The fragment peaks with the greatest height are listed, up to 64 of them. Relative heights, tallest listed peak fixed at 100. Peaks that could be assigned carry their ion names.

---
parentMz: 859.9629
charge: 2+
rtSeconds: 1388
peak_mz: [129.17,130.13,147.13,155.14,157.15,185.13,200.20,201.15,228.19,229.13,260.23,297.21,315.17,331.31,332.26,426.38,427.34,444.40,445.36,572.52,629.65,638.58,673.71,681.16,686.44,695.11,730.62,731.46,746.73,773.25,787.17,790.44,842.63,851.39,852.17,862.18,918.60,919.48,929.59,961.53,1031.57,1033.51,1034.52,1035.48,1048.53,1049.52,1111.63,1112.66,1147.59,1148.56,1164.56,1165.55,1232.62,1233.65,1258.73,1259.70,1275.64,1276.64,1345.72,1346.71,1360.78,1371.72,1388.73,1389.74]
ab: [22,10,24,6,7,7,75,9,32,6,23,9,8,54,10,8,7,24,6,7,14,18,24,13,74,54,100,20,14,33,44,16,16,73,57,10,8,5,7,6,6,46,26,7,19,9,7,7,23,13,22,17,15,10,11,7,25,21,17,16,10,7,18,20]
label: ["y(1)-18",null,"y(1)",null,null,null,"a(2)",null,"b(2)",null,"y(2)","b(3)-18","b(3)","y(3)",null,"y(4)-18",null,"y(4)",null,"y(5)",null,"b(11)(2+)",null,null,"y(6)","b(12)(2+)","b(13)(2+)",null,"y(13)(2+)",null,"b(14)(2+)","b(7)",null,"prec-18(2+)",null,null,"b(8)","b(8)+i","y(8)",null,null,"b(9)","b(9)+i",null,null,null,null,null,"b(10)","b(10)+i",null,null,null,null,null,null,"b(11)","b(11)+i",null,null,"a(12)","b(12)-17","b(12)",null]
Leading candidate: NISFGRDQDNKIAIK, almost certain
Chemical formula: C74H123N23O24
Precursor error: +0.1 ppm
Share of listed intensity explained: 66%
Cleavages seen: 10 of 14
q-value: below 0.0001
Observed mass: 1717.911 Da
Residues the ladder does not order: N1-I2, F4-D7

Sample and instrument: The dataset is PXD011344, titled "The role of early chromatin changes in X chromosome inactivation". Organism: Mus musculus. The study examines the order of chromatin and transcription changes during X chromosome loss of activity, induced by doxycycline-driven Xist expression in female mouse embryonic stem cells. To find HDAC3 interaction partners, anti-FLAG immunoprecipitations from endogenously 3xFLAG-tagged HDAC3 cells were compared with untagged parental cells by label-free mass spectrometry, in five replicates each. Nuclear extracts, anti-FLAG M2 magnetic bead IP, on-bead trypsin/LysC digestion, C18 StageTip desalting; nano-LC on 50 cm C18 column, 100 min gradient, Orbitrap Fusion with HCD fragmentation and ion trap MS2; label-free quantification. Recorded for this sample: strain: TX1072 female embryonic stem cell line or derived clone; material: embryonic stem cell nuclear extract; extract: anti-FLAG immunoprecipitation, on-bead digest. Peptides were produced with trypsin as the protease. The mass spectrometer used was Orbitrap Fusion, with HCD as the fragmentation method. Fragment m/z values are accurate only to about 0.5.